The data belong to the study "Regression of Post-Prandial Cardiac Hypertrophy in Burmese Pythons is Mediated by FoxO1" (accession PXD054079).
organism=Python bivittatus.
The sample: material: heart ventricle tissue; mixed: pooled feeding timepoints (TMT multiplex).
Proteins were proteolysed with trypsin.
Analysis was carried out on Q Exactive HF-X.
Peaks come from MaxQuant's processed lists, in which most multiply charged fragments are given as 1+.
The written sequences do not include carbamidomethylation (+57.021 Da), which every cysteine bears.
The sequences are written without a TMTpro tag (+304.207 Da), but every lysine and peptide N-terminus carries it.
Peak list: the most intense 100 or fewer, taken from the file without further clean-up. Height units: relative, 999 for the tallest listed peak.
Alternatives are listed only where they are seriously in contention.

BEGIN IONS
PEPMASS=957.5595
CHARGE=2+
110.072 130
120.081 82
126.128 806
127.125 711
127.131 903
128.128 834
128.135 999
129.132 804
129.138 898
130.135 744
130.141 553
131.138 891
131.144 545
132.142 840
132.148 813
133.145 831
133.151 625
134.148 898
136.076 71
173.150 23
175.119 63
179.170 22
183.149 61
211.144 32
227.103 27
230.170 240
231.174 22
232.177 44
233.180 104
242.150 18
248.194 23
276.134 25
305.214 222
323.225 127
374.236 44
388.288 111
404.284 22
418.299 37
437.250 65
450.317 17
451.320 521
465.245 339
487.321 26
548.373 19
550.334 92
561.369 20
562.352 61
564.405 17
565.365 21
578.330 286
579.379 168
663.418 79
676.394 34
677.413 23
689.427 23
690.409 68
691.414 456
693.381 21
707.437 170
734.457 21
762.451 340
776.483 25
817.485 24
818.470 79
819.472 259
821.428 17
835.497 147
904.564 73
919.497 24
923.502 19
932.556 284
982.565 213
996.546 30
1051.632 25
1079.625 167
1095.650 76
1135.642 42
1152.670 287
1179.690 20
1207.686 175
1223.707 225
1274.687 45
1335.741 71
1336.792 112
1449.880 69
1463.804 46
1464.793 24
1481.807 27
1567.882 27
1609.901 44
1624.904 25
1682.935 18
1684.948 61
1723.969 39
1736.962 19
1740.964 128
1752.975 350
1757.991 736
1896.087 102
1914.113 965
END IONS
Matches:
* CLLAGLFQQQK, probability 0.99
Mods: only the fixed ones | Elemental formula: C74[13C]14H146N18[15N]4O22S | Error: -0.5 ppm | Explained intensity: 86% | Backbone bonds with an ion: 10 of 10 | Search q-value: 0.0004 | Stretches of unproven order: none
Peak labels: 128.135 -> reporter | 1914.113 -> prec | 127.131 -> reporter | 129.138 -> reporter | 134.148 -> reporter | 131.138 -> reporter | 132.142 -> reporter | 128.128 -> reporter | 133.145 -> reporter | 132.148 -> reporter | 126.128 -> reporter | 129.132 -> reporter | 130.135 -> reporter | 127.125 -> reporter | 133.151 -> reporter | 130.141 -> reporter | 131.144 -> reporter | 451.320 -> y1 | 691.414 -> b3 | 762.451 -> b4 | 465.245 -> b1 | 1152.670 -> y7 | 578.330 -> b2 | 932.556 -> b6 | 819.472 -> b5 | 1223.707 -> y8 | 305.214 -> intact tag | 982.565 -> y5 | 1207.686 -> b8 | 707.437 -> y3 | 579.379 -> y2 | 1079.625 -> b7 | 835.497 -> y4 | 1336.792 -> y9 | 550.334 -> a2 | 120.081 -> imm(F) | 663.418 -> a3 | 818.470 -> y4-NH3 | 1095.650 -> y6 | 904.564 -> a6 | 1335.741 -> b9 | 1449.880 -> y10 | 690.409 -> y3-NH3 | 437.250 -> a1 | 562.352 -> y2-NH3 | 1463.804 -> b10 | 1135.642 -> y7-NH3 | 1051.632 -> a7 | 276.134 -> int FQ | 817.485 -> y4-H2O | 689.427 -> y3-H2O | 734.457 -> a4 | 1179.690 -> a8 | 561.369 -> y2-H2O | 242.150 -> int LAG